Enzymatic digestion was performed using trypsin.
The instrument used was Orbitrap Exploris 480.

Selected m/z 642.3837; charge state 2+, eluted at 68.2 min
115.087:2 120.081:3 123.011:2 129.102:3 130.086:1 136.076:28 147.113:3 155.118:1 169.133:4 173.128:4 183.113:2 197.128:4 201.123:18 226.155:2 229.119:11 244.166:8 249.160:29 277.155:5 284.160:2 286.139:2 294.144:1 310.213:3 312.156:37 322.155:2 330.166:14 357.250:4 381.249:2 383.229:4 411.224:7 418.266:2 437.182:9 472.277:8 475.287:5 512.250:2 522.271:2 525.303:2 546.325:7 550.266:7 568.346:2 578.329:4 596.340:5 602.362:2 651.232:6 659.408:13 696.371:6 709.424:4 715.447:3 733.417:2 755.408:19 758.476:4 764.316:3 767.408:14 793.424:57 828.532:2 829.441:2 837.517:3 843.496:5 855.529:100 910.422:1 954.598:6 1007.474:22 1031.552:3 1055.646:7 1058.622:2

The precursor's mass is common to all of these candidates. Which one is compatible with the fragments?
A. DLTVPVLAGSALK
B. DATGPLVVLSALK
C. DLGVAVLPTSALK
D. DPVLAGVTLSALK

A

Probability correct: 99%
Annotated peaks: 129.102 [y1-H2O], 130.086 [y1-NH3], 147.113 [y1], 169.133 [internal VP-CO], 197.128 [internal VP], 201.123 [a2], 229.119 [b2], 310.213 [internal PVL], 312.156 [b3-H2O], 330.166 [b3], 381.249 [internal PVLA], 411.224 [b4-H2O], 418.266 [y4], 475.287 [y5], 525.303 [internal PVLAGS], 546.325 [y6], 659.408 [y7], 758.476 [y8], 837.517 [y9-H2O], 855.529 [y9], 954.598 [y10], 1055.646 [y11]